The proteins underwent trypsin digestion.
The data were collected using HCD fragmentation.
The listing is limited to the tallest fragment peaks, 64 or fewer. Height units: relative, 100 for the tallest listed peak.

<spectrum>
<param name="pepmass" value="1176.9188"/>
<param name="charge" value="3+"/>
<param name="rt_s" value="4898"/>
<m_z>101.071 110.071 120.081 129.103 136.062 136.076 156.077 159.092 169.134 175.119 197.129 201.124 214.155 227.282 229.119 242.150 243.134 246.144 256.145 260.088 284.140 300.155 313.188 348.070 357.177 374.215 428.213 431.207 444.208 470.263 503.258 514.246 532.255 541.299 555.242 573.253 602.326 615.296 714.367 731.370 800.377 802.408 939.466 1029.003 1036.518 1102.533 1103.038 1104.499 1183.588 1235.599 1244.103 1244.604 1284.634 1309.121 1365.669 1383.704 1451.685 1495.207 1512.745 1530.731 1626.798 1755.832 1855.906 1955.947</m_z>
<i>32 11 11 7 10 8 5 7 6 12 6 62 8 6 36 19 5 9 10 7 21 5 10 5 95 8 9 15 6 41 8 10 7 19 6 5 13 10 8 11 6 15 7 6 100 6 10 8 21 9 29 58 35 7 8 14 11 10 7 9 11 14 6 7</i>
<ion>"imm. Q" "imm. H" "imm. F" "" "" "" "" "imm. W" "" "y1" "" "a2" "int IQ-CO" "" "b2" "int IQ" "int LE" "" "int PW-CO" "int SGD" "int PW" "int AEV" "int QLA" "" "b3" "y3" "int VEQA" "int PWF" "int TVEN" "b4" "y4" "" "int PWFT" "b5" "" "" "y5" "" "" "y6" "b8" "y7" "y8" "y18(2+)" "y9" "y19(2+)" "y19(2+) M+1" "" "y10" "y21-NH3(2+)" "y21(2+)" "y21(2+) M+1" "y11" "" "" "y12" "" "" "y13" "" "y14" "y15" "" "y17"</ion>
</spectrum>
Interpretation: DIQLASGDLEPWFTTVENEVTFPHAEVEQAR (confidence 0.90)
Mods: none; Calculated monoisotopic mass: 3527.6845 Da; Mass error: +14.2 ppm; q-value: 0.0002; Stretches of unproven order: D1-I2, S6-D8, L9-E10, P11-W12, T15-V16, Q29-A30